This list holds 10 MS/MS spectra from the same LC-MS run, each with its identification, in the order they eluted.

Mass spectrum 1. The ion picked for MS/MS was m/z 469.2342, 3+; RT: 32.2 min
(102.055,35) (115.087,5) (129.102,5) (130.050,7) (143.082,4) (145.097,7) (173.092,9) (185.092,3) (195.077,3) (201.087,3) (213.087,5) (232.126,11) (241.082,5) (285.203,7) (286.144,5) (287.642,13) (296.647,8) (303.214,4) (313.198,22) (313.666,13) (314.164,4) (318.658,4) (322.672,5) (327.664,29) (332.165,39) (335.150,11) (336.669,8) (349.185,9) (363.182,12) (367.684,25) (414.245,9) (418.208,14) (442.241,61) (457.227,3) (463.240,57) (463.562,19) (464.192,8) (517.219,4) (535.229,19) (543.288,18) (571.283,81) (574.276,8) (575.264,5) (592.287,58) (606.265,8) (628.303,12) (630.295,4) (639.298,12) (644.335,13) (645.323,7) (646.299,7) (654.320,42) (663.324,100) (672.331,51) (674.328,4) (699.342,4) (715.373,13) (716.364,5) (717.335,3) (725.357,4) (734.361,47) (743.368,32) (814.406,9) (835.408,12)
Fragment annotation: 102.055 is imm E | 115.087 is AA-CO internal | 129.102 is y1-H2O+ | 143.082 is AA internal | 145.097 is TA-CO internal | 173.092 is TA internal | 201.087 is AE internal | 232.126 is y3++ | 285.203 is a3+ | 286.144 is b5++ | 287.642 is y4-H2O++ | 296.647 is y4++ | 303.214 is y2+ | 313.198 is b3+ | 327.664 is b6-H2O++ | 332.165 is y5++ | 336.669 is b6++ | 363.182 is b7-H2O++ | 367.684 is y6++ | 414.245 is a4+ | 418.208 is y7++ | 442.241 is b4+ | 463.240 is y3+ | 463.562 is p-NH3+++ | 517.219 is AEC[Carbamidomethyl]R internal | 543.288 is a5+ | 571.283 is b5+ | 574.276 is y4-H2O+ | 575.264 is y4-NH3+ | 592.287 is y4+ | 630.295 is b11++ | 644.335 is a6+ | 646.299 is y5-NH3+ | 654.320 is b6-H2O+ | 663.324 is y5+ | 672.331 is b6+ | 715.373 is a7+ | 717.335 is y6-NH3+ | 725.357 is b7-H2O+ | 734.361 is y6+ | 743.368 is b7+ | 814.406 is b8+ | 835.408 is y7+
Suggested sequence: RGVEETAAEC[Carbamidomethyl]RK (confidence 99%)
Cleavages seen: 9 of 11
Protein's organism: Homo sapiens
Neutral mass: 1404.681 Da

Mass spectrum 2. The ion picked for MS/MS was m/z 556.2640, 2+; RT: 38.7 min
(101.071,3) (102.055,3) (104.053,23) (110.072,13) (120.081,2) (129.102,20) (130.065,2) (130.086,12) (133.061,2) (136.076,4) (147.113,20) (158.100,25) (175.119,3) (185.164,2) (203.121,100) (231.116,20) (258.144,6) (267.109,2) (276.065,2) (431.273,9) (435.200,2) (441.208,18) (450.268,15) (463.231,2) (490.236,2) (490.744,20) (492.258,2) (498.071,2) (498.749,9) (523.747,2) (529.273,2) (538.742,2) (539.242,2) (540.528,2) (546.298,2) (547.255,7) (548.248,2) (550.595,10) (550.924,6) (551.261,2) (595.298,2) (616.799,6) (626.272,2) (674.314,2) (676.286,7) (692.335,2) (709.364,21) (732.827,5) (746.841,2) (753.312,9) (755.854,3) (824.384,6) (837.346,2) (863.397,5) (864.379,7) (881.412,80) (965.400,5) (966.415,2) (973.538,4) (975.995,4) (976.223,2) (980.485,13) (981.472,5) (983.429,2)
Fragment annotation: 101.071 is imm Q | 104.053 is imm M | 129.102 is y1-H2O+ | 130.086 is y1-NH3+ | 136.076 is imm Y | 147.113 is y1+ | 203.121 is a2+ | 231.116 is b2+ | 258.144 is y2-NH3+ | 431.273 is y3+ | 435.200 is YDR internal | 441.208 is y7++ | 490.744 is y8++ | 529.273 is y4-NH3+ | 546.298 is y4+ | 547.255 is p-H2O++ | 692.335 is y5-NH3+ | 709.364 is y5+ | 824.384 is y6+ | 837.346 is b7+ | 863.397 is y7-H2O+ | 864.379 is y7-NH3+ | 881.412 is y7+ | 980.485 is y8+
Suggested sequence: MVGDYDRQK (confidence 99%)
Cleavages seen: 8 of 8
Protein's organism: Homo sapiens
Neutral mass: 1110.513 Da

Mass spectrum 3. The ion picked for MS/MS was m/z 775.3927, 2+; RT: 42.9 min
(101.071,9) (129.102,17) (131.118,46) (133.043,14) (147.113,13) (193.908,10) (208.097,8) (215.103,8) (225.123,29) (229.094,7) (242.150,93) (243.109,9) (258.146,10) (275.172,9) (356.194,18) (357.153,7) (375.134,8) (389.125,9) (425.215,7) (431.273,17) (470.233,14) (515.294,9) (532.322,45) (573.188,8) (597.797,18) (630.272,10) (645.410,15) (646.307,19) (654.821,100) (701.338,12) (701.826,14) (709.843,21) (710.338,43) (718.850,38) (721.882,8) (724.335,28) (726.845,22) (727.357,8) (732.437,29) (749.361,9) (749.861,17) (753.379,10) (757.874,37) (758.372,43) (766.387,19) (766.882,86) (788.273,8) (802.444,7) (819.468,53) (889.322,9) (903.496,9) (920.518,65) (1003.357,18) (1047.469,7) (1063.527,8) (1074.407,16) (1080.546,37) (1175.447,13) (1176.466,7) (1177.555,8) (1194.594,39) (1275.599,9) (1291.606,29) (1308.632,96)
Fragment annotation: 101.071 is imm Q | 129.102 is y1-H2O+ | 133.043 is imm C(cam) | 147.113 is y1+ | 225.123 is b2-NH3+ | 229.094 is NN internal | 242.150 is b2+ | 243.109 is QN internal | 258.146 is y2-NH3+ | 275.172 is y2+ | 356.194 is b3+ | 357.153 is QNN internal | 389.125 is NNC[Carbamidomethyl] internal | 431.273 is y3+ | 470.233 is b4+ | 515.294 is y4-NH3+ | 532.322 is y4+ | 597.797 is y10++ | 630.272 is b5+ | 645.410 is y5+ | 646.307 is y11-NH3++ | 654.821 is y11++ | 709.843 is y12-H2O++ | 710.338 is y12-NH3++ | 718.850 is y12++ | 732.437 is y6+ | 766.387 is p-H2O++ | 766.882 is p-NH3++ | 802.444 is y7-NH3+ | 819.468 is y7+ | 903.496 is y8-NH3+ | 920.518 is y8+ | 1063.527 is y9-NH3+ | 1080.546 is y9+ | 1177.555 is y10-NH3+ | 1194.594 is y10+ | 1291.606 is y11-NH3+ | 1308.632 is y11+
Suggested sequence: LQNNC[Carbamidomethyl]TSSITRQK (confidence 99%)
Cleavages seen: 12 of 12
Protein's organism: Homo sapiens
Neutral mass: 1548.771 Da

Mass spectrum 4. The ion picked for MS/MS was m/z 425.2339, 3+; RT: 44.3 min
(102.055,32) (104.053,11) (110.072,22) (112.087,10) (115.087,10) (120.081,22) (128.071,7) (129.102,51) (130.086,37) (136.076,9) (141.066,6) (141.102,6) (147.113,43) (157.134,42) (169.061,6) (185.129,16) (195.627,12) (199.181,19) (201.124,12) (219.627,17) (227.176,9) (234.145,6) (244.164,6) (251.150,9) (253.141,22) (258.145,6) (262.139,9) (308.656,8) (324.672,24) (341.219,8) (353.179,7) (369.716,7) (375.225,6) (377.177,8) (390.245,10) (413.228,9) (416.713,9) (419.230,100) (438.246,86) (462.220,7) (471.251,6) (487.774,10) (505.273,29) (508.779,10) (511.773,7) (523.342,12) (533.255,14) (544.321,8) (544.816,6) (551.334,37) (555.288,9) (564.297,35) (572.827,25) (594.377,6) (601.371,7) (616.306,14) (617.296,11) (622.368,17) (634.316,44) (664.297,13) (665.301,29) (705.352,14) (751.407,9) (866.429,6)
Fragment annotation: 102.055 is a1+ | 112.087 is imm R-NH3 | 129.102 is y1-H2O+ | 130.086 is y1-NH3+ | 147.113 is y1+ | 157.134 is LA-CO internal | 169.061 is b2-H2O+ | 185.129 is LA internal | 195.627 is y3++ | 219.627 is b4-H2O++ | 234.145 is y2+ | 253.141 is y4++ | 308.656 is y5-H2O++ | 353.179 is y6++ | 390.245 is y3+ | 419.230 is p-H2O+++ | 438.246 is b4-H2O+ | 487.774 is y8++ | 505.273 is y4+ | 511.773 is b9-H2O++ | 551.334 is b5-H2O+ | 555.288 is b10-H2O++ | 564.297 is b10++ | 572.827 is y10++ | 616.306 is y5-H2O+ | 622.368 is b6-H2O+ | 634.316 is y5+ | 705.352 is y6+ | 751.407 is b7-H2O+ | 866.429 is b8-H2O+
Suggested sequence: EGLRLAEDRSK (confidence 99%)
Cleavages seen: 8 of 10
Protein's organism: Homo sapiens
Neutral mass: 1272.680 Da

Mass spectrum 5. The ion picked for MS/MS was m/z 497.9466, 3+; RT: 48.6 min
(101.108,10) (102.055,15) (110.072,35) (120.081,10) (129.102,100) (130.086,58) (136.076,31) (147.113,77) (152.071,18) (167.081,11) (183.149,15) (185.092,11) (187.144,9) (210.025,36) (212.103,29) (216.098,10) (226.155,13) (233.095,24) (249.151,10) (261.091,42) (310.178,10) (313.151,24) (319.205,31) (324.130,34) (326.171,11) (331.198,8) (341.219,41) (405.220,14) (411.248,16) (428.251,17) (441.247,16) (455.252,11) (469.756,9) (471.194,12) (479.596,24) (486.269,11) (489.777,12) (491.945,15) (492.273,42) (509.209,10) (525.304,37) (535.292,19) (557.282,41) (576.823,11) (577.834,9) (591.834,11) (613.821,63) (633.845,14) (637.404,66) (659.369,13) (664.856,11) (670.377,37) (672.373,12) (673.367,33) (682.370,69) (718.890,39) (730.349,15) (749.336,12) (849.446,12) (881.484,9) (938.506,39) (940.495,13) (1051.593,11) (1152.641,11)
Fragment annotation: 101.108 is a1+ | 129.102 is y1-H2O+ | 130.086 is y1-NH3+ | 136.076 is imm Y | 147.113 is y1+ | 226.155 is b2+ | 310.178 is y2+ | 313.151 is PNT internal | 441.247 is b4+ | 455.252 is y12+++ | 469.756 is y8++ | 491.945 is p-H2O+++ | 492.273 is p-NH3+++ | 535.292 is b10++ | 576.823 is y10++ | 591.834 is b11++ | 633.845 is y11++ | 664.856 is b12-NH3++ | 673.367 is b12++ | 682.370 is y12++ | 881.484 is y7+ | 938.506 is y8+ | 1051.593 is y9+ | 1152.641 is y10+
Suggested sequence: KPNTLGSNTRLYK (confidence 99%)
Cleavages seen: 9 of 12
Neutral mass: 1490.818 Da

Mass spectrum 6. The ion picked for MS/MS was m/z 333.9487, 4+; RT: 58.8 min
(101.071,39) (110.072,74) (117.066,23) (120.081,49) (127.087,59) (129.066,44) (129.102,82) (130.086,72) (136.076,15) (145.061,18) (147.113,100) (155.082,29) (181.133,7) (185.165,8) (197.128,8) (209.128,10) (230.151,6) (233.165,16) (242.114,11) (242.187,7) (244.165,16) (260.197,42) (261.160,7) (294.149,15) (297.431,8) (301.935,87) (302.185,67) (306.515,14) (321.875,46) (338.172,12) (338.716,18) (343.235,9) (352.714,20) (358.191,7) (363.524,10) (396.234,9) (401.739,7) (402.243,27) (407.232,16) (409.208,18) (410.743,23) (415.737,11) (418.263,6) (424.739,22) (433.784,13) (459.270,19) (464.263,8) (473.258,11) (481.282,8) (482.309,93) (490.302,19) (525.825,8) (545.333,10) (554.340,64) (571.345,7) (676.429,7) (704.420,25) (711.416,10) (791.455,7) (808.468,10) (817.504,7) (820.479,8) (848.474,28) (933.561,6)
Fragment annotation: 101.071 is a2+ | 110.072 is imm H | 117.066 is GS-CO internal | 127.087 is GP-CO internal | 129.066 is b2+ | 129.102 is y1-H2O+ | 130.086 is y1-NH3+ | 145.061 is GS internal | 147.113 is y1+ | 155.082 is GP internal | 242.114 is PGS internal | 242.187 is y2-H2O+ | 260.197 is y2+ | 301.935 is y11++++ | 302.185 is y11++++ 13C | 321.875 is y8+++ | 402.243 is y11+++ | 433.784 is y7++ | 481.282 is y4-NH3+ | 482.309 is y8++ | 525.825 is y9++ | 545.333 is y10-H2O++ | 554.340 is y10++ | 704.420 is PLRVTH internal
Suggested sequence: AGPGSPLRVTHIK (confidence 99%)
Cleavages seen: 7 of 12
Protein's organism: Homo sapiens
Neutral mass: 1331.766 Da

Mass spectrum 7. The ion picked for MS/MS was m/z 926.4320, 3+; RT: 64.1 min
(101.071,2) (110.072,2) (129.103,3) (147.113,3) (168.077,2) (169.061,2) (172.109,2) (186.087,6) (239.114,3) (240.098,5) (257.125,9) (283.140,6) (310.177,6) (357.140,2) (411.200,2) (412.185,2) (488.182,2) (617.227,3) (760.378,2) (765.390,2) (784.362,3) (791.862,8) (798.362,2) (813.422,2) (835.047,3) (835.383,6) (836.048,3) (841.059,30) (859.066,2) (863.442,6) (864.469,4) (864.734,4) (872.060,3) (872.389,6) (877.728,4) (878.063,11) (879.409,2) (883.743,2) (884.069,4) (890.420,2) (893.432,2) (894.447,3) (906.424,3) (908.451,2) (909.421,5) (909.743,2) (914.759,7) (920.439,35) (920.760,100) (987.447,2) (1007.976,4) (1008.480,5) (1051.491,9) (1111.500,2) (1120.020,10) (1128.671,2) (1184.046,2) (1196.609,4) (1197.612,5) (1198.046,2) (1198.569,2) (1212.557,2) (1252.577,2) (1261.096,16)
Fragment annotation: 101.071 is a1+ | 110.072 is imm H | 129.103 is y1-H2O+ | 147.113 is y1+ | 168.077 is b2-H2O+ | 169.061 is b2-NH3+ | 186.087 is b2+ | 239.114 is b3-H2O+ | 240.098 is b3-NH3+ | 257.125 is b3+ | 283.140 is PGQ internal | 411.200 is b5+ | 841.059 is y22+++ | 864.734 is y23+++ | 883.743 is y24+++ | 920.760 is p-NH3+++ | 1007.976 is y17++ | 1008.480 is y17++ 13C | 1051.491 is y18++ | 1111.500 is y19-NH3++ | 1120.020 is y19++ | 1184.046 is y20++ | 1212.557 is y21++ | 1252.577 is y22-NH3++ | 1261.096 is y22++
Suggested sequence: QGAPGQHSGFEYSRSGNPTRNC[Carbamidomethyl]LEK (confidence 90%)
Cleavages seen: 9 of 24
Protein's organism: Homo sapiens
Neutral mass: 2776.274 Da

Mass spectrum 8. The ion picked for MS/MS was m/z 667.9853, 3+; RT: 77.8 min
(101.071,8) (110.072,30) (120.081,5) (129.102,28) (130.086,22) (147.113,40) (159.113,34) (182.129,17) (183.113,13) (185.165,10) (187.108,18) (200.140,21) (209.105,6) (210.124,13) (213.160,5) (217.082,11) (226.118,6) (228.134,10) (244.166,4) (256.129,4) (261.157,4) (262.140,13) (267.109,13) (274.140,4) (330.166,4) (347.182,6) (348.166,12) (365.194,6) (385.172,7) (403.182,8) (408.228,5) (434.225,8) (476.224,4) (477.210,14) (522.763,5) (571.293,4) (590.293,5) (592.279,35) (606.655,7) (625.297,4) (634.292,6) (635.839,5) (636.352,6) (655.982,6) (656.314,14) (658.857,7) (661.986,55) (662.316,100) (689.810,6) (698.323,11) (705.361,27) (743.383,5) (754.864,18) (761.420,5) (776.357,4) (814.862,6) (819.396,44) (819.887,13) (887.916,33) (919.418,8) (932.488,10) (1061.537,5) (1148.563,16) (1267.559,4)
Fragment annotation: 101.071 is a1+ | 110.072 is imm H | 129.102 is y1-H2O+ | 130.086 is y1-NH3+ | 147.113 is y1+ | 200.140 is a2+ | 209.105 is y4-NH3++ | 210.124 is b2-H2O+ | 228.134 is b2+ | 262.140 is y2+ | 267.109 is HE internal | 330.166 is y6-NH3++ | 347.182 is b3-H2O+ | 348.166 is b3-NH3+ | 365.194 is b3+ | 434.225 is y4+ | 476.224 is b4-H2O+ | 477.210 is b4-NH3+ | 590.293 is b5-NH3+ | 592.279 is y15+++ | 634.292 is y11++ | 661.986 is p-H2O+++ | 662.316 is p-NH3+++ | 689.810 is y12-NH3++ | 698.323 is y12++ | 754.864 is y13++ | 776.357 is b13-NH3++ | 887.916 is y15++ | 919.418 is b16-H2O++
Suggested sequence: QVHEIQSC[Carbamidomethyl]MGRLETADK (confidence 99%)
Cleavages seen: 8 of 16
Protein's organism: Homo sapiens
Neutral mass: 2000.934 Da

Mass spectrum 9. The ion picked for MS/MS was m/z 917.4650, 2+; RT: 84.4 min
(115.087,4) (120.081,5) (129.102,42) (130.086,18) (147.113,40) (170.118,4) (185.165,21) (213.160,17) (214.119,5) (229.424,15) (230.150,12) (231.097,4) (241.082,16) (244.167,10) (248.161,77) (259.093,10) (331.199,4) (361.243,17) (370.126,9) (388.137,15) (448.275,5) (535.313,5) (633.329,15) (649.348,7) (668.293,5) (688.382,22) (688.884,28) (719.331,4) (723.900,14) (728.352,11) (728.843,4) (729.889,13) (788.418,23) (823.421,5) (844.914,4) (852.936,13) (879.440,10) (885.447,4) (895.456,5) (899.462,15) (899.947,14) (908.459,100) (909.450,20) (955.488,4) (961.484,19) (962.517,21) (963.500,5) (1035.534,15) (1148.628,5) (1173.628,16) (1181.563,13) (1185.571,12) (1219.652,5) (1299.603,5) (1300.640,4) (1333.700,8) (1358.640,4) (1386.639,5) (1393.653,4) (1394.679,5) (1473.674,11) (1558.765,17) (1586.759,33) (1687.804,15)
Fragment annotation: 129.102 is y1-H2O+ | 130.086 is y1-NH3+ | 147.113 is y1+ | 230.150 is y2-H2O+ | 231.097 is a2+ | 241.082 is b2-H2O+ | 248.161 is y2+ | 259.093 is b2+ | 361.243 is y3+ | 370.126 is b3-H2O+ | 388.137 is b3+ | 448.275 is y4+ | 535.313 is y5+ | 649.348 is y6+ | 668.293 is b6-H2O+ | 723.900 is y13++ | 728.352 is b13-H2O++ | 728.843 is b13-NH3++ | 788.418 is y14++ | 852.936 is y15++ | 879.440 is y8+ | 908.459 is p-H2O++ | 955.488 is b8+ | 1035.534 is y9+ | 1148.628 is y10+ | 1185.571 is b10+ | 1219.652 is y11+ | 1299.603 is b11+ | 1333.700 is y12+ | 1386.639 is b12+ | 1473.674 is b13+ | 1558.765 is a14+ | 1586.759 is b14+ | 1687.804 is b15+
Suggested sequence: EEELNAIRTENSSLTK (confidence 99%)
Cleavages seen: 14 of 15
Protein's organism: Homo sapiens
Neutral mass: 1832.915 Da

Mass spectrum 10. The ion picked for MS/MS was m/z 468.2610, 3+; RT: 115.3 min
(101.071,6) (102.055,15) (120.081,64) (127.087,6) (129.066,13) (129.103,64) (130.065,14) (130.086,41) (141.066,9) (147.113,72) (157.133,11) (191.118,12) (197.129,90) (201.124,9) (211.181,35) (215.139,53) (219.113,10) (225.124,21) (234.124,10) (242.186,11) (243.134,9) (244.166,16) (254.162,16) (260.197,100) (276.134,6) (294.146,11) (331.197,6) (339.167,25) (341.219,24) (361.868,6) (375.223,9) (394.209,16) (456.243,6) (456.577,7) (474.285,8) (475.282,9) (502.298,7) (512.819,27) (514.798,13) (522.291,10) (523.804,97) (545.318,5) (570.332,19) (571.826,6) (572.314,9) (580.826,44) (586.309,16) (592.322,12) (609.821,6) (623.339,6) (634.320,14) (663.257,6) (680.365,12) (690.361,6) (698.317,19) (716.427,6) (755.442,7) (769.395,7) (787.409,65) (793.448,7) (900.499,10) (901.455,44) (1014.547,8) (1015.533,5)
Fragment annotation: 102.055 is a1+ | 120.081 is imm F | 129.103 is y1-H2O+ | 130.086 is y1-NH3+ | 147.113 is y1+ | 215.139 is a2+ | 225.124 is b2-H2O+ | 242.186 is y2-H2O+ | 243.134 is b2+ | 254.162 is PR internal | 260.197 is y2+ | 339.167 is b3-H2O+ | 375.223 is y3+ | 475.282 is y8++ | 514.798 is y9-H2O++ | 522.291 is y4+ | 523.804 is y9++ | 571.826 is y10-H2O++ | 572.314 is y10-NH3++ | 580.826 is y10++ | 592.322 is b5-H2O+ | 623.339 is y5+ | 680.365 is y6+ | 793.448 is y7+
Suggested sequence: ELNPRIGTFDLK (confidence 99%)
Cleavages seen: 10 of 11
Protein's organism: Homo sapiens
Neutral mass: 1401.761 Da

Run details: Sample species: Homo sapiens. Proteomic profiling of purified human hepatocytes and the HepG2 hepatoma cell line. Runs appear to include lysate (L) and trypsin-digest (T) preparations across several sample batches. Recorded for this sample: method: Q Exactive, LC-MS/MS. The proteins underwent trypsin digestion. Precursor fragmentation: HCD.